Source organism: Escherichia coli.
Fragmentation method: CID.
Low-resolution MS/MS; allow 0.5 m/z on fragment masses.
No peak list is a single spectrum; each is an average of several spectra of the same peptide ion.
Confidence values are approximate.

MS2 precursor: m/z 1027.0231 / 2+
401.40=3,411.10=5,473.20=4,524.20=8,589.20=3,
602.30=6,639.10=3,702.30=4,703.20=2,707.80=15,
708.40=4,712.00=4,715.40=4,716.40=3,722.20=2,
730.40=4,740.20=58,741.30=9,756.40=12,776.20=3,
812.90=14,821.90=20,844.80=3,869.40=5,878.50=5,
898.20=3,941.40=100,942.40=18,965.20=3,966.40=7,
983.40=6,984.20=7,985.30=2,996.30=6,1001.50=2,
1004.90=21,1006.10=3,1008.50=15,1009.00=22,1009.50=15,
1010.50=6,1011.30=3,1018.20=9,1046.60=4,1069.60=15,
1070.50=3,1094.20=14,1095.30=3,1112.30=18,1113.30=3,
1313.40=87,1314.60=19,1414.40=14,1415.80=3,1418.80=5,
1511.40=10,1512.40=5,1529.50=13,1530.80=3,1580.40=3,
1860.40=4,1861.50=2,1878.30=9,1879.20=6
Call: Q(pyro)WIIDTPFQPELENAIR (99%)
Modified residues: cyclisation to pyroglutamate on Q1
Formula: C95H141N23O28
Protein: Phosphoenolpyruvate synthase (ppsA, P23538)
Protein positions: 93-109
Protein's organism: Escherichia coli
Fragment ions:
  473.20 y4
  602.30 y5
  715.40 y6
  941.40 y8
  1069.60 y9
  1313.40 y11
  1414.40 y12
  707.80 y12 2+
  1529.50 y13
  821.90 y14 2+
  878.50 y15 2+
  411.10 b3
  524.20 b4
  639.10 b5
  740.20 b6
  984.20 b8
  1112.30 b9
  1580.40 b13
  1511.40 y13-H2O
  756.40 y13-H2O 2+
  812.90 y14-H2O 2+
  722.20 b6-H2O
  966.40 b8-H2O
  1094.20 b9-H2O
  712.00 a6
  741.30 b6 13C
  942.40 y8 13C
  985.30 b8 13C
  1070.50 y9 13C
  1113.30 b9 13C
  1314.60 y11 13C
  1512.40 y13-H2O 13C